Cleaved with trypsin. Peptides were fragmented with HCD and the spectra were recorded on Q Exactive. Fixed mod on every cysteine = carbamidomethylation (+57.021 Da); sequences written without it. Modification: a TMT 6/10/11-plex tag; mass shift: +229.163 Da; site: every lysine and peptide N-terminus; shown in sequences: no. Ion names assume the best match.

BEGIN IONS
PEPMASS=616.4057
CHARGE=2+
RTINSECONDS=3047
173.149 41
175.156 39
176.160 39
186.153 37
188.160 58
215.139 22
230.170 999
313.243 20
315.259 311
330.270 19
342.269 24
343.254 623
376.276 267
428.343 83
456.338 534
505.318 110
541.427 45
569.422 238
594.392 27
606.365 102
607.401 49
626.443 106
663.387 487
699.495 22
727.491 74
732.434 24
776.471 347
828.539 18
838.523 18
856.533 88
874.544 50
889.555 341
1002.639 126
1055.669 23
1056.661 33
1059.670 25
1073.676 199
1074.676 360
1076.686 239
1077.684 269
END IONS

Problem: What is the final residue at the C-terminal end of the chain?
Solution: Lysine (K)

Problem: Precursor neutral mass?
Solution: 1230.797 Da, the result of (m/z minus 1.00728) times 2.

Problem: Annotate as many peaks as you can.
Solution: y(1) +K 376.276, y(2) +E 505.318, y(3) +T 606.365, y(4) +G 663.387, y(5) +L 776.471, y(6) +L 889.555, b(1) +L 343.254, b(2) +L 456.338, b(3) +L 569.422, b(4) +G 626.443, b(5) +T 727.491, b(6) +E 856.533, b(6)-18 838.523, a(1) 315.259, a(2) 428.343, a(3) 541.427, a(5) 699.495, a(6) 828.539, parent-18^2+ 607.401, tag ion 230.170

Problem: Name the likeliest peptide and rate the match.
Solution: LLLGTEK
Posterior probability: 99%